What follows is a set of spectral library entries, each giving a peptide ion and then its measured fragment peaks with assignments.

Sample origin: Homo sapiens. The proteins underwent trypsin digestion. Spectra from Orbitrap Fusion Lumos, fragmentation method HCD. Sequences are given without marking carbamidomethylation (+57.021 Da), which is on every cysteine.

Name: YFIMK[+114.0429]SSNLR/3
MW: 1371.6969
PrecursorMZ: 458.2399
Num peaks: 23
120.080 49 imm(F)
136.075 100 imm(Y)
141.102 18
147.956 19
147.966 25
151.818 17
152.830 17
157.736 13
167.538 14
178.210 94
178.230 34
217.138 19
271.140 16
283.144 64 a2
288.200 16 y2
311.138 29 b2
339.775 19
409.731 24 y6²⁺
489.280 27 y4
576.309 79 y5
653.343 21
818.447 44 y6
949.486 27 y7
Match probability: 0.99